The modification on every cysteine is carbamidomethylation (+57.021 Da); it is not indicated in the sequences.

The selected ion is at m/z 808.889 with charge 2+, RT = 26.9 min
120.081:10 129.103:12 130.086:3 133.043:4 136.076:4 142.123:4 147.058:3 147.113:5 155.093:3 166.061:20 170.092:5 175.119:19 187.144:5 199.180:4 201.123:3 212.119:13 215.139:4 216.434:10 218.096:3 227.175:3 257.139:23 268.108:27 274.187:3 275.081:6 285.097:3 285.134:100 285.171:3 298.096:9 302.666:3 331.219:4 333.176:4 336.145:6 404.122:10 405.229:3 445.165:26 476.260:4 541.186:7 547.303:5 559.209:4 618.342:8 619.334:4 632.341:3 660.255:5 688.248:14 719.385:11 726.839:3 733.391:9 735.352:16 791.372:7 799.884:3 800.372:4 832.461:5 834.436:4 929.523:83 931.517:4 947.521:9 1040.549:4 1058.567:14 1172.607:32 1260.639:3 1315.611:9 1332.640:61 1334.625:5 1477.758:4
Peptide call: FHCNEPITAAAMVR [almost certain, 99%]
Elemental formula: C69H109N21O20S2; Calculated monoisotopic mass: 1615.7599 Da; Cleavages seen: 12 of 13; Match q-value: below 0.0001; Protein: Dynein intermediate chain (EmuJ_000131500, A0A087VYY4); Species: Echinococcus multilocularis; Order not fixed by the main ion series: P6-I7
Assigned peaks:
y1	175.119
y2	274.187
y3	405.229
y4	476.260
y5	547.303
y6	618.342
y7	719.385
y9	929.523
y10	1058.567
y11	1172.607
y12	1332.640
y13++	735.352
b2	285.134
b3	445.165
b4	559.209
b5	688.248
y10-H2O	1040.549
y12-NH3	1315.611
y13-NH3++	726.839
a2	257.139
a5	660.255
prec-H2O++	799.884
prec-NH3++	800.372
int IT-CO	187.144
int IT	215.139
int CN	275.081
int HC	298.096
int CNE	404.122
int HCNE	541.186
immonium F	120.081
immonium C(cam)	133.043

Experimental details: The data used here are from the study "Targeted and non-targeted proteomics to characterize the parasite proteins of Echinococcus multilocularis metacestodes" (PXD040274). Species: Echinococcus multilocularis. Conditions of this sample: material: metacestode vesicle tissue; method: nanoLC C18, Q Exactive, data-dependent label-free. Cleaved with trypsin. Ion dissociation was performed by HCD.